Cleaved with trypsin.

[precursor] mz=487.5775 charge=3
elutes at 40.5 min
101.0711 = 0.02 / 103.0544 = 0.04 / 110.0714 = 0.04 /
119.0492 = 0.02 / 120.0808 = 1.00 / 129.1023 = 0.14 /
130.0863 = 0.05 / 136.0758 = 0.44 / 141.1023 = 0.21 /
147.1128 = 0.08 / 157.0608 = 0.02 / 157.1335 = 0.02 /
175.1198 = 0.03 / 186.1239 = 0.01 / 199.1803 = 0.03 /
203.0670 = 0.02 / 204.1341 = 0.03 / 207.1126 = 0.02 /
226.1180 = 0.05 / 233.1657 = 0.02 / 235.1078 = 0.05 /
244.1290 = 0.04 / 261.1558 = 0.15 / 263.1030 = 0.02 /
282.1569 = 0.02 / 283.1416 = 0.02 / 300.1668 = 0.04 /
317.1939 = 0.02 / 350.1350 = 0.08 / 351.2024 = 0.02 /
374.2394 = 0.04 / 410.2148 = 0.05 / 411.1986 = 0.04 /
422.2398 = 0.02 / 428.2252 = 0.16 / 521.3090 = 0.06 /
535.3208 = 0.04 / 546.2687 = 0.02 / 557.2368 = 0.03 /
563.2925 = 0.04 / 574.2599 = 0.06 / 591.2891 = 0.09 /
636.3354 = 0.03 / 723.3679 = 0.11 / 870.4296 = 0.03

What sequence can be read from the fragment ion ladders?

Precursor: m/z 487.5775; charge: 3+; neutral mass: 1459.711 Da.

Beginning at water plus a proton (19.018), read the y ions from the C-terminus:
y1 147.1128: +128.0950 = K
y2 261.1558: +114.0430 = N
y3 374.2394: +113.0836 = L/I
y4 521.3090: +147.0696 = F
y5 636.3354: +115.0264 = D
y6 723.3679: +87.0325 = S
y7 870.4296: +147.0617 = F
Remaining mass between the last y ion and MH+: 590.29 = a stretch that the mass alone does not identify

In the b series, reading runs from the N-terminus and begins at a proton (1.007):
b1 186.1239: +185.1166 = K with the terminal +57.02
b2 300.1668: +114.0429 = N
b3 428.2252: +128.0584 = Q
b4 591.2891: +163.0639 = Y

Matched to [+57.0215]-KNQYFSDFINK, 1459.710 Da calc. Telling L from I takes more than these masses.

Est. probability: 85%
Assigned peaks: 101.0711 is Imm-Q, 120.0808 is Imm-F, 129.1023 is y1-H2O, 130.0863 is y1-NH3, 136.0758 is Imm-Y, 147.1128 is y1, 186.1239 is b1, 203.0670 is internal-SD, 207.1126 is internal-FS-CO, 235.1078 is internal-FS, 244.1290 is y2-NH3, 261.1558 is y2, 263.1030 is internal-DF, 282.1569 is b2-H2O, 283.1416 is b2-NH3, 300.1668 is b2, 350.1350 is internal-FSD, 374.2394 is y3, 410.2148 is b3-H2O, 411.1986 is b3-NH3, 428.2252 is b3, 521.3090 is y4, 563.2925 is a4, 574.2599 is b4-NH3, 591.2891 is b4, 636.3354 is y5, 723.3679 is y6, 870.4296 is y7